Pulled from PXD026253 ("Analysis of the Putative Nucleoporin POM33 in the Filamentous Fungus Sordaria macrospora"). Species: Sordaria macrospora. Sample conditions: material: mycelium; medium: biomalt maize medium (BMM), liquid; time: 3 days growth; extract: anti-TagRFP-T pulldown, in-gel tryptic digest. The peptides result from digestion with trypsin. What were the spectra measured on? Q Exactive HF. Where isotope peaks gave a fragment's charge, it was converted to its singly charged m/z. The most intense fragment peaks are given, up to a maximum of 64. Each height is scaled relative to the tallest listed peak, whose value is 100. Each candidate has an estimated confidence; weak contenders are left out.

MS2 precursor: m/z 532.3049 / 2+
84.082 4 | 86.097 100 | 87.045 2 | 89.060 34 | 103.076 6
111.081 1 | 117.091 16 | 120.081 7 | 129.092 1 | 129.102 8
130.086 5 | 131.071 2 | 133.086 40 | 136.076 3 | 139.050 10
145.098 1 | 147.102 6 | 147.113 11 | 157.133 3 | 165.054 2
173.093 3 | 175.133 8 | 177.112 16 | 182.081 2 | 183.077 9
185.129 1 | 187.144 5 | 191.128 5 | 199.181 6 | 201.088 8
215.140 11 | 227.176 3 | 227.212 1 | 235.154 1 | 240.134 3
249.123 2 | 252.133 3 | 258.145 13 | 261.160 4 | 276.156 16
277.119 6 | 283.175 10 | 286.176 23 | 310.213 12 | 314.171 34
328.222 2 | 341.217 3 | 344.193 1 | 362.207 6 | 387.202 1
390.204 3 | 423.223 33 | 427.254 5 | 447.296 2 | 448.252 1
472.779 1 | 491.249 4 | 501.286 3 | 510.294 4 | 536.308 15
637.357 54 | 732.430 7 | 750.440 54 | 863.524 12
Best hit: [+27.9949]-TALLTLFEK
Match probability: 0.85
Precursor mass error: -0.8 ppm; Bond coverage: 7 of 8; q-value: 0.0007; Protein: Signal recognition particle receptor subunit beta (SMACR_09603, A0A8S8ZKY3); Residues: 100-108; Residues whose order the peaks leave open: T1-A2
Fragment assignments: y1 (147.113) | y2 (276.156) | y3 (423.223) | y4 (536.308) | y5 (637.357) | y6 (750.440) | y7 (863.524) | b2 (201.088) | b3 (314.171) | b4 (427.254) | y1-H2O (129.102) | y1-NH3 (130.086) | y2-H2O (258.145) | y6-H2O (732.430) | b2-H2O (183.077) | b5-H2O (510.294) | a2 (173.093) | a3 (286.176) | int AL-CO (157.133) | int AL (185.129) | int LT-CO (187.144) | int LL-CO (199.181) | int LT (215.140) | int LL (227.176) | int FE-CO (249.123) | int LF (261.160) | int FE (277.119) | int LLT-H2O (310.213) | int LLT (328.222) | int TLF (362.207) | int LFE (390.204) | int TLFE (491.249) | imm K-NH3 (84.082) | imm L/I (86.097) | imm F (120.081)